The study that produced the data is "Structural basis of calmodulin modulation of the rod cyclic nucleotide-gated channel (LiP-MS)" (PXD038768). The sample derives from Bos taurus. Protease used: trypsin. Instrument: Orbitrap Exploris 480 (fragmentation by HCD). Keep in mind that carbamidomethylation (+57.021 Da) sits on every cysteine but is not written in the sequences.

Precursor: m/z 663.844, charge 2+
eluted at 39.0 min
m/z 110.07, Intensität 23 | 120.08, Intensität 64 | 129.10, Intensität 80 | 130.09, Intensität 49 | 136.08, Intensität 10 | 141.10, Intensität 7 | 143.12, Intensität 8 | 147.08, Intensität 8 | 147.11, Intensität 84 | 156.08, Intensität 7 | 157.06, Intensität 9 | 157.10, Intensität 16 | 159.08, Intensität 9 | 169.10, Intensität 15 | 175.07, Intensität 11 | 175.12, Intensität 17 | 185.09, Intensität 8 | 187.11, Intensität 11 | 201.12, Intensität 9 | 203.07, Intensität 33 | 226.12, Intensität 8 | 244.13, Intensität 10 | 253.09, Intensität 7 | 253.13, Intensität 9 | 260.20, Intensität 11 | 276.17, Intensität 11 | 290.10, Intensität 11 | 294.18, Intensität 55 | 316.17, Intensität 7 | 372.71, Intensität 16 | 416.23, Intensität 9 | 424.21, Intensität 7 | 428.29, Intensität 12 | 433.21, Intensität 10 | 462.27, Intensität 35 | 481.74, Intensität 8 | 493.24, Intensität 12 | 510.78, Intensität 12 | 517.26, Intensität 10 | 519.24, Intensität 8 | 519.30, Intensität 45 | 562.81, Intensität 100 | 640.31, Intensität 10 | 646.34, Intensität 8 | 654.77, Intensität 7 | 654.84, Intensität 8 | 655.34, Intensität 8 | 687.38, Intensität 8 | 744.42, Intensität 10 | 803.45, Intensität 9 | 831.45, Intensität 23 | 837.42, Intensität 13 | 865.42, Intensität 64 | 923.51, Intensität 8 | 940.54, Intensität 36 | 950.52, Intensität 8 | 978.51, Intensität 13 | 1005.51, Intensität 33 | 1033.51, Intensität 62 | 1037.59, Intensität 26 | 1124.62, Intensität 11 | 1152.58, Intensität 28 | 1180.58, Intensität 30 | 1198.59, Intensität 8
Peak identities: immonium F = 120.08, y1-H2O = 129.10, y1-NH3 = 130.09, internal-PA-CO = 141.10, y1 = 147.11, internal-SP-CO = 157.10, internal-PA = 169.10, a2 = 175.07, internal-SP = 185.09, b2 = 203.07, internal-PQ = 226.12, y2-H2O = 276.17, b3 = 290.10, y2 = 294.18, internal-PAF = 316.17, b8-H2O²⁺ = 424.21, b8²⁺ = 433.21, y4 = 462.27, b9²⁺ = 481.74, y9-NH3²⁺ = 510.78, b10²⁺ = 517.26, y9²⁺ = 519.30, y10²⁺ = 562.81, b6 = 640.31, precursor-H2O²⁺ = 654.84, precursor-H2O²⁺ M+1 = 655.34, y6 = 687.38, a8 = 837.42, b8 = 865.42, y8-NH3 = 923.51, y8 = 940.54, a10 = 1005.51, b10 = 1033.51, y9 = 1037.59, y10 = 1124.62, a11 = 1152.58, b11 = 1180.58
Candidate: SDSPPRPQPAFK
Probability: 99%
Not ruled out: nothing close
Modifications: none
Elemental formula: C59H91N17O18
Theoretical neutral mass: 1325.6728 Da
Protein: Reticulon (RTN4, F1N405)
Residues: 14-25
Observed mass: 1325.673 Da
Order not fixed by the main ion series: S1-D2, P5-R6, P7-Q8